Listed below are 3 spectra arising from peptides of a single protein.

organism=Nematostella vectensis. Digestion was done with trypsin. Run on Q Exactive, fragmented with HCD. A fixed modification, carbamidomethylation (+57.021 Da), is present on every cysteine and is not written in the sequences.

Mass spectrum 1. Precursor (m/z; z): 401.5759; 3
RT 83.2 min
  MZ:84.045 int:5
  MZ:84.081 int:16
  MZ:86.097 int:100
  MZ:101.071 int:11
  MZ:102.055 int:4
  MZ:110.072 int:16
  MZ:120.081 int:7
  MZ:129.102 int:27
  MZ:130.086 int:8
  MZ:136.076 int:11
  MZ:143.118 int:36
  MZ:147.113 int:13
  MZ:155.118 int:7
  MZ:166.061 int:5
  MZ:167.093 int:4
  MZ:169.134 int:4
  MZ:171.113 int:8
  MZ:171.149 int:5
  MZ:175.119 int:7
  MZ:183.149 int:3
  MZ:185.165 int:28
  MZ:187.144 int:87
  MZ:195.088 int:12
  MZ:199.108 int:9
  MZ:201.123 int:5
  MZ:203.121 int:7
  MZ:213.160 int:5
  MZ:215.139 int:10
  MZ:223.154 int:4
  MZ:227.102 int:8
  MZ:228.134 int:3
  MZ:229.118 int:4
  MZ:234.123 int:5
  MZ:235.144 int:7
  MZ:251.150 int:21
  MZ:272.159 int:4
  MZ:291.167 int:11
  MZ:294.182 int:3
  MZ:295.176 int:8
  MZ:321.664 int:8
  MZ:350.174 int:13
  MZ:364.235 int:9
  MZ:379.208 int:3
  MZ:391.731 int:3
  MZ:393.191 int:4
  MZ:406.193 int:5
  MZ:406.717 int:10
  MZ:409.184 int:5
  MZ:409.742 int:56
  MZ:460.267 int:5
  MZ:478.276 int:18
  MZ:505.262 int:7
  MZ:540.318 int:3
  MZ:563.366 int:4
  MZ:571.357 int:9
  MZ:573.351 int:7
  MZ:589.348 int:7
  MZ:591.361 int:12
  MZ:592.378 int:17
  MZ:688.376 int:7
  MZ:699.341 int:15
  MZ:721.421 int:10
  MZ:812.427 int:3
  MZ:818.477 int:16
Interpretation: TLGLPEGFKLK
Probability correct: 0.99
Marked peaks: 147.11 y1 | 592.38 y5 | 721.42 y6 | 818.48 y7 | 409.74 y7^2+ | 215.14 b2 | 272.16 b3 | 129.10 y1-H2O | 130.09 y1-NH3 | 187.14 a2 | 143.12 internal LG-CO | 171.11 internal LG | 199.11 internal PE-CO | 227.10 internal PE | 84.05 immonium E-H2O | 84.08 immonium K-NH3 | 86.10 immonium L/I | 102.06 immonium E | 120.08 immonium F

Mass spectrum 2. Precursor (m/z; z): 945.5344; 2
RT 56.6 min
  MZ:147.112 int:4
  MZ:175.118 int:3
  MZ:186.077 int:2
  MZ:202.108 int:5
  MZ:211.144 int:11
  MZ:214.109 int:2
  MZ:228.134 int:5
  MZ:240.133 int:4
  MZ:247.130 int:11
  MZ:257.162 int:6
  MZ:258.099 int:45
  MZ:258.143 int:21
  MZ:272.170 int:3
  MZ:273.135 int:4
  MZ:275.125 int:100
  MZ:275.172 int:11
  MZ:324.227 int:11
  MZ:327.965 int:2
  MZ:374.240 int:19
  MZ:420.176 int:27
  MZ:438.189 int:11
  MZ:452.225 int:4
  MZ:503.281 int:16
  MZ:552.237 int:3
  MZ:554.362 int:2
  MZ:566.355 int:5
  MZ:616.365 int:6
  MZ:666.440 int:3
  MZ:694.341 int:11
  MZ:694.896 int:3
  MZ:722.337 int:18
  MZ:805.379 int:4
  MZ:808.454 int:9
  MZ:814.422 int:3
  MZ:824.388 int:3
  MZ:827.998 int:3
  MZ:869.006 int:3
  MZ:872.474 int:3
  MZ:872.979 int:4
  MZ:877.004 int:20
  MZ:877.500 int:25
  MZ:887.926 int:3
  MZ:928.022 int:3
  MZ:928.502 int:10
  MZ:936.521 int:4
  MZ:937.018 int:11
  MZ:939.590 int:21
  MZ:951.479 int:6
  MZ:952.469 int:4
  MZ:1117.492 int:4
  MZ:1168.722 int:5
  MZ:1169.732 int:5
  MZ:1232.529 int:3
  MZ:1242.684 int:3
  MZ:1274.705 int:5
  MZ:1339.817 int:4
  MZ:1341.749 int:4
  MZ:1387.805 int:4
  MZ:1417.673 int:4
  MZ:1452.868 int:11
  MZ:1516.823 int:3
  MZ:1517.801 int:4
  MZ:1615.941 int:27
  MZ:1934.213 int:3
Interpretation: HHYNGITKPLLLEVQK
Probability correct: 0.99
Marked peaks: 147.11 y1 | 275.17 y2 | 374.24 y3 | 503.28 y4 | 616.37 y5 | 939.59 y8 | 1168.72 y10 | 1452.87 y13 | 1615.94 y14 | 877.00 y15^2+ | 275.13 b2 | 438.19 b3 | 552.24 b4 | 722.34 b6 | 951.48 b8 | 1274.71 b11 | 1387.81 b12 | 1516.82 b13 | 808.45 b14^2+ | 872.47 b15^2+ | 257.16 y2-H2O | 258.14 y2-NH3 | 420.18 b3-H2O | 805.38 b7-H2O | 247.13 a2 | 694.34 a6 | 936.52 parent-H2O^2+ | 937.02 parent-NH3^2+ | 211.14 internal PL | 228.13 internal VQ | 324.23 internal PLL | 566.36 internal PLLLE | 872.98 b15^2+ 13C | 877.50 y15^2+ 13C | 1169.73 y10 13C

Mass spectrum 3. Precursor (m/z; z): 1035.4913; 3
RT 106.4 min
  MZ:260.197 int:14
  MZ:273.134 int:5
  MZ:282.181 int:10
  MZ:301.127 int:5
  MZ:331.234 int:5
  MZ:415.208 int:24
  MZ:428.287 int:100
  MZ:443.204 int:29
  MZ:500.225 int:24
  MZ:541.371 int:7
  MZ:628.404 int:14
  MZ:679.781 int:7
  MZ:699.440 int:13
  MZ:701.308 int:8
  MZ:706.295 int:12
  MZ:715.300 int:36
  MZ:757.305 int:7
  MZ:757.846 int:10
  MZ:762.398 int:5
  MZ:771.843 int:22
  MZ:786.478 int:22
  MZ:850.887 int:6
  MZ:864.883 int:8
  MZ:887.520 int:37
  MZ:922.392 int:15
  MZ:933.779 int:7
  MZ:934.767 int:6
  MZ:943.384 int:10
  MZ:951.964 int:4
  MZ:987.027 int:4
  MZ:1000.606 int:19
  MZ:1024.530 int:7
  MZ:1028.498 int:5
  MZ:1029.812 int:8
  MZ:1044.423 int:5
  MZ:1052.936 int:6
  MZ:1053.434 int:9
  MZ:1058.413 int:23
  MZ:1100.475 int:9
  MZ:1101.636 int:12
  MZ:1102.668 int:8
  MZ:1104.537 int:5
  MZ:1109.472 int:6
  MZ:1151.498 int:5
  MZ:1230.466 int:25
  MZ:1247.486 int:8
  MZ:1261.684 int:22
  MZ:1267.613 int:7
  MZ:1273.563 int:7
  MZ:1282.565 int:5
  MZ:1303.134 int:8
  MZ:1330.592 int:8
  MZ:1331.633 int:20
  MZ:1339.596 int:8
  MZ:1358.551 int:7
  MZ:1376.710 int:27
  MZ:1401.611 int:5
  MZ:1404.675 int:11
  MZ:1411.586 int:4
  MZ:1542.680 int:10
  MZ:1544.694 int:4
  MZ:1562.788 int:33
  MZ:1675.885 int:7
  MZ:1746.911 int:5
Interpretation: AAYHGPCWDGDKAIWDCTLTSASLPAIK
Probability correct: 0.99
Marked peaks: 260.20 y2 | 331.23 y3 | 428.29 y4 | 541.37 y5 | 628.40 y6 | 699.44 y7 | 786.48 y8 | 887.52 y9 | 1000.61 y10 | 1261.68 y12 | 1376.71 y13 | 1562.79 y14 | 1675.89 y15 | 1746.91 y16 | 1303.13 y23^2+ | 1331.63 y24^2+ | 933.78 y25^3+ | 443.20 b4 | 500.23 b5 | 757.31 b7 | 943.38 b8 | 1058.41 b9 | 1230.47 b11 | 1358.55 b12 | 679.78 b12^2+ | 715.30 b13^2+ | 1542.68 b14 | 771.84 b14^2+ | 864.88 b15^2+ | 922.39 b16^2+ | 1052.94 b18^2+ | 1109.47 b19^2+ | 1282.57 b23^2+ | 1411.59 b13-H2O | 706.30 b13-H2O^2+ | 1044.42 b18-NH3^2+ | 1100.48 b19-H2O^2+ | 1151.50 b20-NH3^2+ | 1330.59 b24-NH3^2+ | 415.21 a4 | 1029.81 parent-NH3^3+ | 282.18 internal LPA | 1053.43 b18^2+ 13C

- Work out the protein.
  Acid phosphatase (NEMVEDRAFT_v1g239170, A7RLP2).

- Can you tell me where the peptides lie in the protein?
  TLGLPEGFKLK (35-45), AAYHGPCWDGDKAIWDCTLTSASLPAIK (59-86), HHYNGITKPLLLEVQK (224-239).

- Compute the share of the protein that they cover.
  Coverage = 55/460 residues = 12%.